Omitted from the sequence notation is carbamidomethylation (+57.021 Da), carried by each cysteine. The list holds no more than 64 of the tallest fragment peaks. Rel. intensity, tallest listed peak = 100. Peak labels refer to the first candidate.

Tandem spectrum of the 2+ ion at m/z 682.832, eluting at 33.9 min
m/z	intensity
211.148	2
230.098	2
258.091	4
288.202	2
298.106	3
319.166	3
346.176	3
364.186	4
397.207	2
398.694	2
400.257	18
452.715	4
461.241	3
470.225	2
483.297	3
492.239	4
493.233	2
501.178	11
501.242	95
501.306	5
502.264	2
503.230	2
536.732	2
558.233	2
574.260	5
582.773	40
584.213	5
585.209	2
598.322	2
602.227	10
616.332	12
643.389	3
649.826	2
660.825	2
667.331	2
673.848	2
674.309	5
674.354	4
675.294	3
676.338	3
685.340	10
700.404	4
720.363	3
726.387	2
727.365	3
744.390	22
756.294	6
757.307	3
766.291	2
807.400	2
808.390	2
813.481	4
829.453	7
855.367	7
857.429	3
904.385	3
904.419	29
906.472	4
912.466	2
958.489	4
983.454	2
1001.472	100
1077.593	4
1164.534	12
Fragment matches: y4 = 400.26; y5 = 501.31; y6 = 616.33; y7 = 744.39; y8 = 904.42; y8^2 = 452.72; y9 = 1001.47; y9^2 = 501.24; y10 = 1164.53; y10^2 = 582.77; b3 = 364.19; b4 = 461.24; y5-H2O = 483.30; y6-H2O = 598.32; y7-H2O = 726.39; y7-NH3 = 727.37; y9-H2O = 983.45; y9-H2O^2 = 492.24; y10-NH3^2 = 574.26; b3-H2O = 346.18; int(PC-CO) = 230.10; int(PC) = 258.09; int(PCQD) = 501.18; int(PCQDT) = 602.23
Shortlist:
- SLYPCQDTPGVK 99%
Mods: only the fixed ones | Residues whose order the peaks leave open: S1-L2, P9-K12

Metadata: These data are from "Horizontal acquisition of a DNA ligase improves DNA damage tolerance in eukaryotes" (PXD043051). Sample source (organism): Adineta vaga. Sample conditions: material: whole animal soluble protein extract. Proteolysis was carried out with trypsin. Instrument used: timsTOF Pro.